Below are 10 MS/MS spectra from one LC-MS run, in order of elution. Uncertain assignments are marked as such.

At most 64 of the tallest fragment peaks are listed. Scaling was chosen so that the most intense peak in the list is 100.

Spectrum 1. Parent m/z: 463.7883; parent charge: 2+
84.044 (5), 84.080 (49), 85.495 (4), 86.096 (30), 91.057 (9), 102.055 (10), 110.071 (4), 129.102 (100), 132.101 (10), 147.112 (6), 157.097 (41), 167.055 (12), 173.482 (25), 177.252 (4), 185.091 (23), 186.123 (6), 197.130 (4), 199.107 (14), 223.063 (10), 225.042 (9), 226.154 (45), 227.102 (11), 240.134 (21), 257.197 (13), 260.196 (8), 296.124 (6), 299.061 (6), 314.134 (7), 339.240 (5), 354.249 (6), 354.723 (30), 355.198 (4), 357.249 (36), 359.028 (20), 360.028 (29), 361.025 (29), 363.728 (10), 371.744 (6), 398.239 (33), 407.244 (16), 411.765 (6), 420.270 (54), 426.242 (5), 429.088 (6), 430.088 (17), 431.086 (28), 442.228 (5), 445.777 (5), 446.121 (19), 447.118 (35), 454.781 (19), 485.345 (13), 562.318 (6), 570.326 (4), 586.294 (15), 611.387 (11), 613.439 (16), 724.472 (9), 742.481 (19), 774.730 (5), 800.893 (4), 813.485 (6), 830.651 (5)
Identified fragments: y(1) +I 132.10, y(2) +K 260.20, y(3) +P 357.25, y(4) +K 485.35, y(5) +K 613.44, y(6) +E 742.48, y(6)^2 371.74, y(7)^2 +P 420.27, b(2) +SP 185.09, b(3) +E 314.13, b(4) +K 442.23, b(5) +K 570.33, b(7)^2 +PK 398.24, y(3)-H2O 339.24, y(6)-H2O 724.47, b(3)-H2O 296.12, a(2) 157.10, prec-H2O^2 454.78, internal KKP 354.25, internal PEK 355.20, immonium E-H2O 84.04, immonium K-NH3 84.08, immonium L/I 86.10, immonium E 102.06
Proposed sequence: SPEKKPKI [99%]
Formula: C42H75N11O12 | Protein: Ribosomal L1 domain-containing protein 1 (RSL1D1, O76021) | Protein positions: 427-434 | Taxon: Homo sapiens

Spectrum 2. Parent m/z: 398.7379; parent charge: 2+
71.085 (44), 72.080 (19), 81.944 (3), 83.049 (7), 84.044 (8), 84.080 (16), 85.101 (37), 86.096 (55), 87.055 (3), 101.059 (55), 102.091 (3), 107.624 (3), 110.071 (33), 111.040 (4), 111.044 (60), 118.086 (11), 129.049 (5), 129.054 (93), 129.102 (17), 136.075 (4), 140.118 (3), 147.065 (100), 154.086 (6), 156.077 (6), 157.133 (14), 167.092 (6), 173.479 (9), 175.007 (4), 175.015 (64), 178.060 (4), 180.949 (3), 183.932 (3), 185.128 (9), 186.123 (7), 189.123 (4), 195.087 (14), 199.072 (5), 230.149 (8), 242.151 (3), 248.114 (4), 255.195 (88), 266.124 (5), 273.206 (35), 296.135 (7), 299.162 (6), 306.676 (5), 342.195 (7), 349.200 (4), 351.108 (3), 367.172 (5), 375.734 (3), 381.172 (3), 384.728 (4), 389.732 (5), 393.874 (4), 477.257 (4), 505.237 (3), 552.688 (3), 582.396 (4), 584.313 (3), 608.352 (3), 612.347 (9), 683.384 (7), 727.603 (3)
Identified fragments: no assignments
Proposed sequence: unassigned

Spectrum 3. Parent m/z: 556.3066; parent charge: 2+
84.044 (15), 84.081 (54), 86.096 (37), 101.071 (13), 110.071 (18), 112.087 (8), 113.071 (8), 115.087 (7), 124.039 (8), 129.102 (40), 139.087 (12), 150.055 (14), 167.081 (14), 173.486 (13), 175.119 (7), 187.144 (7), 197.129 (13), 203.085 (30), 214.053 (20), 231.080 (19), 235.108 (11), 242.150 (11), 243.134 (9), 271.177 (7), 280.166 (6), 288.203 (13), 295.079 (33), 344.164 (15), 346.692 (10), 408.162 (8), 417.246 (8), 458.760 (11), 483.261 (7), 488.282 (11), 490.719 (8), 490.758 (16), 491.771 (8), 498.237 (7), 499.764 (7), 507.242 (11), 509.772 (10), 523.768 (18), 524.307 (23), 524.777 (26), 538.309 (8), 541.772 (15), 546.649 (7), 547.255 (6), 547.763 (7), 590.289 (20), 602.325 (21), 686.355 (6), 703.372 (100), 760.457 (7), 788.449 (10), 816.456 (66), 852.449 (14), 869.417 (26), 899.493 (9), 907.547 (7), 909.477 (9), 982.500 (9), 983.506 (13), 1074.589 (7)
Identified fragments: no assignments
Proposed sequence: unknown

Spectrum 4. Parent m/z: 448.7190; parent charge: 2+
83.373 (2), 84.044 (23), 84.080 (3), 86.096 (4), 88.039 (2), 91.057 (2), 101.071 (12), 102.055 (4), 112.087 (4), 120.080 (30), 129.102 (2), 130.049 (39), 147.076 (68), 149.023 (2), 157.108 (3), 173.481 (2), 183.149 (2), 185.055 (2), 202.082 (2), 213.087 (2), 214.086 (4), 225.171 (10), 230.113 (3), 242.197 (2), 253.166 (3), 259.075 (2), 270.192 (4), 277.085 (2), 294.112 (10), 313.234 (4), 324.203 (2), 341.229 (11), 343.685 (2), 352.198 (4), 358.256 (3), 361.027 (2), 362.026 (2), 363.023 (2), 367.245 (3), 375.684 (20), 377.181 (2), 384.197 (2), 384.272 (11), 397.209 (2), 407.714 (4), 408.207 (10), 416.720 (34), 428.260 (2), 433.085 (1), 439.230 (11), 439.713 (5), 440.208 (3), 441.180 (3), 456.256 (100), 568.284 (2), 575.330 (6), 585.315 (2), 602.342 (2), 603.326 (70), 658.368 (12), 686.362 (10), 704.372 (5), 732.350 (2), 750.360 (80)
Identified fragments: y(1) +Q 147.08, y(2) +M[+15.9949] 294.11, y(3) +F 441.18, b(2) +RL 270.19, b(3) +A 341.23, b(4) +D 456.26, b(5) +F 603.33, b(6) +M[+15.9949] 750.36, b(6)^2 375.68, y(1)-NH3 130.05, y(2)-CH4SO 230.11, y(2)-NH3 277.09, y(3)-CH4SO 377.18, b(2)-NH3 253.17, b(3)-NH3 324.20, b(4)-NH3 439.23, b(5)-H2O 585.32, b(6)-CH4SO 686.36, b(6)-H2O 732.35, a(2) 242.20, a(3) 313.23, a(4) 428.26, a(5) 575.33, prec-CH4SO^2 416.72, prec-H2O^2 439.71, prec-NH3^2 440.21, immonium Q-NH3 84.04, immonium L/I 86.10, immonium D 88.04, immonium Q 101.07, immonium R-NH3 112.09, immonium F 120.08
Proposed sequence: RLADFM[+15.9949]Q [85%]
Formula: C38H61N11O12S

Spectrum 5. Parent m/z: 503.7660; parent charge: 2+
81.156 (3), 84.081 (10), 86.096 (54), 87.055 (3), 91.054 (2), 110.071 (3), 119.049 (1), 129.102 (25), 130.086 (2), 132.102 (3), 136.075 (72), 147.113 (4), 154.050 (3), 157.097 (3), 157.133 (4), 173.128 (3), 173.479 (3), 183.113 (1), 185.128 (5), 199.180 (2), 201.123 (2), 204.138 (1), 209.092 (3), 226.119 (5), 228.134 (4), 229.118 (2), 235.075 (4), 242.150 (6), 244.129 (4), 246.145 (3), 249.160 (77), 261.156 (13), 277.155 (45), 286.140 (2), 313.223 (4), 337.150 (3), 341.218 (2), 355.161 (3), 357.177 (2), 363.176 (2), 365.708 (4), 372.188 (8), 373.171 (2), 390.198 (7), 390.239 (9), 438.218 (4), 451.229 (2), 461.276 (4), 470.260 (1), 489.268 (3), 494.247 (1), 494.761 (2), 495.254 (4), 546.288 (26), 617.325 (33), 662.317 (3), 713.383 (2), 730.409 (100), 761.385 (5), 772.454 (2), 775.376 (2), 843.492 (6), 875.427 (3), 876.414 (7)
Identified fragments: y(1) +I 132.10, y(2) +N 246.15, y(4) +KD 489.27, y(5) +Q 617.33, y(6) +L 730.41, y(6)^2 365.71, b(3) +EFL 390.20, b(6) +QKD 761.39, b(7) +N 875.43, b(7)^2 438.22, y(2)-H2O 228.13, y(2)-NH3 229.12, y(6)-NH3 713.38, b(3)-H2O 372.19, prec-H2O^2 494.76, prec-NH3^2 495.25, immonium K-NH3 84.08, immonium L/I 86.10, immonium N 87.06
Proposed sequence: EFLQKDNI [80%]

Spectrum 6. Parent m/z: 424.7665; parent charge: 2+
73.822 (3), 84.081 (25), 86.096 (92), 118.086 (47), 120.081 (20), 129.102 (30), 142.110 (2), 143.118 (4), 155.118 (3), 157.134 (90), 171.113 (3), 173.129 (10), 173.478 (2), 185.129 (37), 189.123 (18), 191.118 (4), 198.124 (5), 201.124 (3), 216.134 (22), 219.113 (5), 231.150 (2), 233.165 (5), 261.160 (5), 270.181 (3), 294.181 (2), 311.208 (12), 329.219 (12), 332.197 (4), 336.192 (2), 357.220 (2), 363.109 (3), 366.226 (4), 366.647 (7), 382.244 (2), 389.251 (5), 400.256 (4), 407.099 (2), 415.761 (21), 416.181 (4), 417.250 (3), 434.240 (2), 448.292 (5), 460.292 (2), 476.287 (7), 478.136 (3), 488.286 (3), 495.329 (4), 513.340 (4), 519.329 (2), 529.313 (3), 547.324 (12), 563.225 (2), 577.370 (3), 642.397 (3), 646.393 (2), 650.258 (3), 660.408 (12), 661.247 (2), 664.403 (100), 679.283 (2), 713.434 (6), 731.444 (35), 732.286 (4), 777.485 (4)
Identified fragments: y(1) +V 118.09, y(2) +A 189.12, y(3) +F 336.19, y(5) +KI 577.37, y(6) +S 664.40, y(7) +L 777.49, y(7)^2 389.25, b(2) +AL 185.13, b(4) +SK 400.26, b(5) +I 513.34, b(6) +F 660.41, b(7) +A 731.44, b(7)^2 366.23, y(2)-H2O 171.11, y(6)-H2O 646.39, b(4)-H2O 382.24, b(5)-H2O 495.33, b(6)-H2O 642.40, b(7)-H2O 713.43, b(7)-H2O^2 357.22, a(2) 157.13, prec-H2O^2 415.76, internal LS-CO 173.13, internal FA-CO 191.12, internal SK-H2O 198.12, internal LS 201.12, internal SK 216.13, internal FA 219.11, internal IF-CO 233.17, internal IF 261.16, internal LSK-H2O 311.21, internal LSK 329.22, internal IFA 332.20, internal KIFA 460.29, internal SKIF 476.29, immonium K-NH3 84.08, immonium L/I 86.10, immonium F 120.08
Proposed sequence: ALSKIFAV [95%]
Formula: C41H69N9O10 | Protein: Solute carrier family 25 member 32 (SLC25A32, Q9H2D1) | Protein positions: 232-239 | Taxon: Homo sapiens

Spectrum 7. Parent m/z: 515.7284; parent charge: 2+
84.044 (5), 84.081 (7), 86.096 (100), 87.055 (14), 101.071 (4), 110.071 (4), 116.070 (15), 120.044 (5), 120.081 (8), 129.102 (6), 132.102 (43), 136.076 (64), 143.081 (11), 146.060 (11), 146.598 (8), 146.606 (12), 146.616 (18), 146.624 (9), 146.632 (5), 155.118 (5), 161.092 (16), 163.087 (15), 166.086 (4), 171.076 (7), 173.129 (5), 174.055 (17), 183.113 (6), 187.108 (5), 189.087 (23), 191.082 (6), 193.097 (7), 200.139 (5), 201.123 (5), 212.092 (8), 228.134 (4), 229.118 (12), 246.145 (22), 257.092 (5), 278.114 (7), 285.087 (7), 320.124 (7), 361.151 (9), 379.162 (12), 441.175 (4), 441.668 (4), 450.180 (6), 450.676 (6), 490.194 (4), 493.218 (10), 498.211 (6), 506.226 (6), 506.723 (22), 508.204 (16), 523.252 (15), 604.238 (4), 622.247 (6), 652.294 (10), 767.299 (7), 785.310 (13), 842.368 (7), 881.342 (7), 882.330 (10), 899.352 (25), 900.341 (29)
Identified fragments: y(1) +L 132.10, y(2) +N 246.15, y(7) 842.37, b(2) +TS 189.09, b(6) 622.25, b(7) +Y 785.31, b(8) +N 899.35, y(2)-H2O 228.13, y(2)-NH3 229.12, b(2)-H2O 171.08, b(6)-H2O 604.24, b(7)-H2O 767.30, b(8)-H2O 881.34, b(8)-NH3 882.33, a(2) 161.09, prec-H2O^2 506.72, internal YN 278.11, immonium L/I 86.10, immonium N 87.06, immonium F 120.08, immonium Y 136.08
Proposed sequence: TSDNFGYNL [85%]
Formula: C45H63N11O17 | Protein: Phospholipid-transporting ATPase IB (ATP8A2, Q9NTI2) | Protein positions: 355-363 | Taxon: Homo sapiens

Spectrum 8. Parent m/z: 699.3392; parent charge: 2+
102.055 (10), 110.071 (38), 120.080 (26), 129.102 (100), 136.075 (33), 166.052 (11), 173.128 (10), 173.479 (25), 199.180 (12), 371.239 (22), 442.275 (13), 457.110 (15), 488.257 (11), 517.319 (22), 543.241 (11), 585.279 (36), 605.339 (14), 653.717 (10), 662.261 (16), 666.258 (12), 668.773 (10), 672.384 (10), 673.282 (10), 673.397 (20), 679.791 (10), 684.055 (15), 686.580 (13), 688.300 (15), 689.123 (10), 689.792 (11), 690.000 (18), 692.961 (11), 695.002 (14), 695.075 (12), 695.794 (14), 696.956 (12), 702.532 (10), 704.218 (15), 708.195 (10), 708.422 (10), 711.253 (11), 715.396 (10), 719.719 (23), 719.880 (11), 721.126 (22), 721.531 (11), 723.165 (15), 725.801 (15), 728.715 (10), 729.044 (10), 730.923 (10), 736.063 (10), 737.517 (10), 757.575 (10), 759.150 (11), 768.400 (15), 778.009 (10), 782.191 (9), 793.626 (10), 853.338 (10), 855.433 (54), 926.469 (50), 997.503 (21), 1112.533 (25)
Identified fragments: no assignments
Proposed sequence: no reliable match

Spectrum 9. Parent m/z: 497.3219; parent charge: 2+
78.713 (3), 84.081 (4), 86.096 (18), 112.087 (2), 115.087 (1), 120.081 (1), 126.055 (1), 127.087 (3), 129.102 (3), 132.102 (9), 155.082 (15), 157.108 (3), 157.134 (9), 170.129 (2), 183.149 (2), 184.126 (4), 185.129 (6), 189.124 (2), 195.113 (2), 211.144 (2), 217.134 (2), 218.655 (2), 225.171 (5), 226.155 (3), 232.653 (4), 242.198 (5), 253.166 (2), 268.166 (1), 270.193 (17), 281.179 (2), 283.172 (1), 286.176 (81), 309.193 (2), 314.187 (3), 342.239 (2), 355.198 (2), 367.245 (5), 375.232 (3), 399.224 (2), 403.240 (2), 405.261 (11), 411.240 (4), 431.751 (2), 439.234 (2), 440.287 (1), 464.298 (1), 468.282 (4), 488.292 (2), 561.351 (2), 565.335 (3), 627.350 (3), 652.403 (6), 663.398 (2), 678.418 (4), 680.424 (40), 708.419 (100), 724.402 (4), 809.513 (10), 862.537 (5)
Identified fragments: y(1) +I 132.10, y(3) +PL 342.24, y(7) 809.51, y(7)^2 405.26, b(2) +AL 185.13, b(6) 652.40, b(7)^2 +P 375.23, b(8) +L 862.54, a(2) 157.13, immonium K-NH3 84.08, immonium L/I 86.10
Proposed sequence: ALPKELPLI [30%]
Further peaks fit a co-eluting peptide: RLPPPFPGL, charge 2, m/z 497.30; its peaks: y(2) 189.12, b(2) 270.19, y(3) 286.18, b(3) 367.25, b(4) 464.30, b(5) 561.35, y(6) 627.35, b(6) 708.42, y(7) 724.40

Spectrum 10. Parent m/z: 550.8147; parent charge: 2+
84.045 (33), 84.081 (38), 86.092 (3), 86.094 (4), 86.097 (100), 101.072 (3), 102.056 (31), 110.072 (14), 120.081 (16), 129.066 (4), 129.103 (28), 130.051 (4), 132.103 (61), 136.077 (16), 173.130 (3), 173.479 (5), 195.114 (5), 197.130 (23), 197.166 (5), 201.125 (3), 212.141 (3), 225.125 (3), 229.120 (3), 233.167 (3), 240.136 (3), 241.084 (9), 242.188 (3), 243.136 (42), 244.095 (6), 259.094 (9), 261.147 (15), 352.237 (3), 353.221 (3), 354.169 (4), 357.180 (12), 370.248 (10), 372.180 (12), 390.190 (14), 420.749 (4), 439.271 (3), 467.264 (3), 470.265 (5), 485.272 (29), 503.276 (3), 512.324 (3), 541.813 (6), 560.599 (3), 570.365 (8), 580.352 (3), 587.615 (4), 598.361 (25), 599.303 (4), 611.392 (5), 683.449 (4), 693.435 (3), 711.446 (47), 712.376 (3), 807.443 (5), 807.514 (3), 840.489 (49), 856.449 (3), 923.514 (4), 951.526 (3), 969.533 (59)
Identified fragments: y(1) +I 132.10, y(2) +E 261.15, y(3) +E 390.19, y(4) +L 503.28, b(2) +LK 242.19, b(3) +Q 370.25, b(4) +D 485.27, b(5) +I 598.36, b(6) +L 711.45, b(7) +E 840.49, b(7)^2 420.75, b(8) +E 969.53, y(2)-H2O 243.14, y(3)-H2O 372.18, b(3)-H2O 352.24, b(3)-NH3 353.22, b(4)-H2O 467.26, b(5)-H2O 580.35, b(6)-H2O 693.44, b(8)-H2O 951.53, a(5) 570.37, a(6) 683.45, prec-H2O^2 541.81, internal DI-CO 201.13, internal DI 229.12, internal EE-H2O 241.08, internal QD 244.10, internal EE 259.09, internal QDI 357.18, internal QDIL 470.27, immonium E-H2O 84.05, immonium K-NH3 84.08, immonium L/I 86.10, immonium Q 101.07, immonium E 102.06
Proposed sequence: LKQDILEEI [50%]; KLQDLIEEI [40%]

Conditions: The sample was obtained from Homo sapiens. Experimental condition: run type: fraction series; strain: SK-N-MC expressing HLA-A*02:01; material: cells; health: Ewing sarcoma; treatment: interferon gamma; dose: 100 IU/mL; time: 24 h; extract: HLA class I peptides (bb7.2 immunoprecipitation); fraction: 9. These are peptides measured without any protease digest. Instrument used: Orbitrap Fusion. Fragmentation used: HCD.